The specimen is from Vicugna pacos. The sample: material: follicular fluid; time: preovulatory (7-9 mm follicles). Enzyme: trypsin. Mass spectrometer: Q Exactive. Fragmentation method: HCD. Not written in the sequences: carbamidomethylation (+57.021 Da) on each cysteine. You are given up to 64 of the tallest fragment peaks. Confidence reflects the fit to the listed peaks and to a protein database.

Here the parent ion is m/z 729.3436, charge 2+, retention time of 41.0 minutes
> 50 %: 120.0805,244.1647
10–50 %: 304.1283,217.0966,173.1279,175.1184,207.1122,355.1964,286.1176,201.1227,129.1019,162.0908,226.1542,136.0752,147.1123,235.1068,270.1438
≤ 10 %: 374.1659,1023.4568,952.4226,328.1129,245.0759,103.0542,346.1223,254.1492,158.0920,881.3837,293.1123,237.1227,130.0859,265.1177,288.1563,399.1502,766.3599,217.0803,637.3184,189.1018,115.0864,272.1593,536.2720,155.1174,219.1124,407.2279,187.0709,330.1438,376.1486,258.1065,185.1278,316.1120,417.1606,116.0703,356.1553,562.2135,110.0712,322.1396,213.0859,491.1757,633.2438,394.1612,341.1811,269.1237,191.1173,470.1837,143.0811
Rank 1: FSSLAADETYEPK
Reliability: 99%
Modifications: none
Calculated mass: 1456.6722 Da
Matched intensity: 79%
Backbone bonds with an ion: 10 of 12
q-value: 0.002
Neutral mass: 1456.673 Da
Peptide ends: one end was not made by the enzyme
Annotation: 115.09 = int(AA-CO), 120.08 = immonium F, 129.10 = y1-H2O, 130.09 = y1-NH3, 136.08 = immonium Y, 143.08 = int(AA), 147.11 = y1, 173.13 = int(SL-CO), 185.13 = int(LA), 187.07 = int(AD), 201.12 = int(SL), 207.11 = a2, 217.08 = int(DE-CO), 217.10 = b2-H2O, 226.15 = y2-H2O, 235.11 = b2, 237.12 = int(TY-CO), 244.16 = y2, 245.08 = int(DE), 254.15 = int(SLA-H2O), 258.11 = int(AAD), 265.12 = int(TY), 270.14 = int(SSL-H2O), 272.16 = int(SLA), 288.16 = int(SSL), 293.11 = int(YE), 304.13 = b3-H2O, 316.11 = int(ADE), 322.14 = b3, 328.11 = int(DET-H2O), 346.12 = int(DET), 355.20 = y3-H2O, 376.15 = int(ETY-H2O), 394.16 = int(ETY), 417.16 = int(ADET), 536.27 = y4, 637.32 = y5, 766.36 = y6, 881.38 = y7, 952.42 = y8, 1023.46 = y9